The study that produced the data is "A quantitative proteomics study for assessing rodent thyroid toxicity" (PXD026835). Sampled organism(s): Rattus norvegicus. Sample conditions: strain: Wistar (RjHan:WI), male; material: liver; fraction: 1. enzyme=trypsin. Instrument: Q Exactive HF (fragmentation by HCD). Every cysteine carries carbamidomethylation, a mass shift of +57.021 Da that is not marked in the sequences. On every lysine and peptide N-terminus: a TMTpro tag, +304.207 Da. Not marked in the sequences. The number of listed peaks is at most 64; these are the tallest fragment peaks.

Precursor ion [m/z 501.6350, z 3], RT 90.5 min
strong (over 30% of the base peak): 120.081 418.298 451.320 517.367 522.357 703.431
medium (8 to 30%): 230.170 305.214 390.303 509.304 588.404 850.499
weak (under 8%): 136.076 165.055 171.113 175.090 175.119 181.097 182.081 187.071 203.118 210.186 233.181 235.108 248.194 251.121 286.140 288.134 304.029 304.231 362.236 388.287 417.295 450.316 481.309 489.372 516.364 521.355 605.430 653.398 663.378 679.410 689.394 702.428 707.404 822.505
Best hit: LVADFMAK (near certain, 99%)
Calculated mass: 1501.8824 Da | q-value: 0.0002 | Measured neutral mass: 1501.883 Da
Interpreted peaks:
- F immonium, 120.08
- internal-VA, 171.11
- internal-AD, 187.07
- internal-VAD, 286.14
- intact tag, 305.21
- a1, 390.30
- b1, 418.30
- y1, 451.32
- a2, 489.37
- b2, 517.37
- y2, 522.36
- b3, 588.40
- y3, 653.40
- b4, 703.43
- a5, 822.51
- b5, 850.50